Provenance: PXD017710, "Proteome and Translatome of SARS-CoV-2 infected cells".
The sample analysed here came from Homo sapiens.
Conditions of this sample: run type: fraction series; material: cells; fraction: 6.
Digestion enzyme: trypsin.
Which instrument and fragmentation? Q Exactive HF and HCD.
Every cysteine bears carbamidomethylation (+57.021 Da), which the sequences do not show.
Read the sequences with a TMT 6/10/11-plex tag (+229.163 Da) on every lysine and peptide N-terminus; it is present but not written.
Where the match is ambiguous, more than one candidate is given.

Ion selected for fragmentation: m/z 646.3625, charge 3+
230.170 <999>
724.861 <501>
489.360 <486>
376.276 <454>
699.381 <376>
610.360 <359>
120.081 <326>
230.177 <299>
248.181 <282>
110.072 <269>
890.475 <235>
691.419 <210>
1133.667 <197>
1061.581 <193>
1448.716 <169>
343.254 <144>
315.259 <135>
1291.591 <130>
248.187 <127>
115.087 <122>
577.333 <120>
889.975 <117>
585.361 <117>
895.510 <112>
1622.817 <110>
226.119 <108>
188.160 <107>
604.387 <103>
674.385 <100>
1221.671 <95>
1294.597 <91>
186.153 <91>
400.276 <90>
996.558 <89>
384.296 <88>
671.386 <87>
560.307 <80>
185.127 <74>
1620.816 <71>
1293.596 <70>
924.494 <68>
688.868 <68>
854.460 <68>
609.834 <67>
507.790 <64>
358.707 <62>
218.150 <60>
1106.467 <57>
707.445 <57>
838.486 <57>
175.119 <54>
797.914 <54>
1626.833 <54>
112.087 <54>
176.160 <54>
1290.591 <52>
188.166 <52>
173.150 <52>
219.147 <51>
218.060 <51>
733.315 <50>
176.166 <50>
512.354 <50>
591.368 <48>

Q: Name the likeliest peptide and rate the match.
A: LGCRPQTGFSDIK
Probability correct: 99%
Other candidates: none

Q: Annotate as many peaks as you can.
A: 112.087 (R-NH3 immonium), 120.081 (F immonium), 230.170 (cleaved tag), 315.259 (a1), 343.254 (b1), 358.707 (b4++), 376.276 (y1), 400.276 (b2), 489.360 (y2), 560.307 (b3), 604.387 (y3), 691.419 (y4), 699.381 (b4-NH3), 724.861 (b11++), 797.914 (y12++), 838.486 (y5), 895.510 (y6), 924.494 (b6-NH3), 996.558 (y7), 1221.671 (y9), 1448.716 (b11)

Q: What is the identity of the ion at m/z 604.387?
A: m/z 604.387 is due to y3, that is, the last 3 residues (DIK), charge 1+.

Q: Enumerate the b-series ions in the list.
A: b1, b2, b3, b4 and b11.